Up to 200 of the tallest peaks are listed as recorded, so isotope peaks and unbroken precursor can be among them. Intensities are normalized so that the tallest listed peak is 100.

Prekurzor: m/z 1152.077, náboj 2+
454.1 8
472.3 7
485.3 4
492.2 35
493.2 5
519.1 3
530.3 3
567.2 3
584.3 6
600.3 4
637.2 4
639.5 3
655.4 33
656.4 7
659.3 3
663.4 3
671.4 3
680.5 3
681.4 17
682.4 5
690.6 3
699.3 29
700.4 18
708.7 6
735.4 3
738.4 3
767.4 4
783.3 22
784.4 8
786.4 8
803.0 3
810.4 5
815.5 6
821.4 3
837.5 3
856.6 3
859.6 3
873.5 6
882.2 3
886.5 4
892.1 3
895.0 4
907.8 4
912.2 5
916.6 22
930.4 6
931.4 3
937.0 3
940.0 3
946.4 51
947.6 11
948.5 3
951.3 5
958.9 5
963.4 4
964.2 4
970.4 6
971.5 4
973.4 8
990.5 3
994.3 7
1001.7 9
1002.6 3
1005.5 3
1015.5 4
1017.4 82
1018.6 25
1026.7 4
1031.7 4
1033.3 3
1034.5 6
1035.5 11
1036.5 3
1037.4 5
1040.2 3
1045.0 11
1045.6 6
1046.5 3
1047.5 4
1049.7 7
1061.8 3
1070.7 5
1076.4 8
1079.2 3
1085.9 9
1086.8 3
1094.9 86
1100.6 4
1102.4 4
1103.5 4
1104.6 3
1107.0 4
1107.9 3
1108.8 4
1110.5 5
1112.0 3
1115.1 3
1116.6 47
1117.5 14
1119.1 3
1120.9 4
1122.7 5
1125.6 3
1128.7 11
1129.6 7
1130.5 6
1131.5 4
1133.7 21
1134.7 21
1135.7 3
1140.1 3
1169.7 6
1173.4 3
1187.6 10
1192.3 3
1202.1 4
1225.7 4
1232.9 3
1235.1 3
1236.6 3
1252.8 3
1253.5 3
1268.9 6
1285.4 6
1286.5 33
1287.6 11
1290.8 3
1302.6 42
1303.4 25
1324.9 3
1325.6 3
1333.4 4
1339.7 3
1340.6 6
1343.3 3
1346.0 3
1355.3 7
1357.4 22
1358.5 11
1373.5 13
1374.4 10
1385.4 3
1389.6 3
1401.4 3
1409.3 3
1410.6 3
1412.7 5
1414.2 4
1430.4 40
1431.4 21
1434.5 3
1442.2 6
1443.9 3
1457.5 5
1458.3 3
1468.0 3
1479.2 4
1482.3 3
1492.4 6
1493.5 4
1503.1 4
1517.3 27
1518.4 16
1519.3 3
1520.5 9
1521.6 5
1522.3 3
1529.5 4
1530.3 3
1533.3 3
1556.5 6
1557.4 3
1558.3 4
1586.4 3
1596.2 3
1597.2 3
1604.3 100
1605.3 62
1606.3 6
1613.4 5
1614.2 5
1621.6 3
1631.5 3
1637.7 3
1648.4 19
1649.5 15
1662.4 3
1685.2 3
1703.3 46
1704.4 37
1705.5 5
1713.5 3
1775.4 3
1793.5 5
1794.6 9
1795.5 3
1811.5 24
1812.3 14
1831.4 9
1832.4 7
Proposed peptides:
#1 DVGSLKVSSGAWVAYQYPGYR | 99%
Theoretical neutral mass: 2302.1382 Da; Share of listed intensity explained: 54%; From protein: Beta-crystallin A2 (Cryba2, F7ET28); Position in protein: 139-159; Species: Rattus norvegicus; Precursor neutral mass: 2302.139 Da; Residues the ladder does not order: G3-L5, P18-R21
Fragment matches:
454.1  b5-H2O
472.3  b5
492.2  y4
493.2  y4 13C
600.3  b6
655.4  y5
656.4  y5 13C
681.4  b7-H2O
699.3  b7
783.3  y6
784.4  y6 13C
786.4  b8
873.5  b9
916.6  y16 2+
930.4  b10
931.4  b10 13C
946.4  y7
947.6  y7 13C
973.4  a11 or y17 2+
1001.7  b11
1002.6  b11 13C
1017.4  y8
1018.6  y8 13C
1045.0  y19 2+
1094.9  y20 2+
1116.6  y9
1117.5  y9 13C
1187.6  b12
1286.5  b13
1287.6  b13 13C
1302.6  y10
1303.4  y10 13C
1339.7  b14-H2O
1340.6  b14-NH3
1357.4  b14
1358.5  b14 13C
1373.5  y11
1374.4  y11 13C
1430.4  y12
1431.4  y12 13C
1520.5  b15
1521.6  b15 13C
1604.3  y14
1605.3  y14 13C

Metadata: The specimen is from Rattus norvegicus. Experimental condition: strain: Brown Norway; material: retina. Cleaved with trypsin. The mass spectrometer was LTQ Orbitrap Velos. MS2 resolution: low (0.5 m/z tolerance).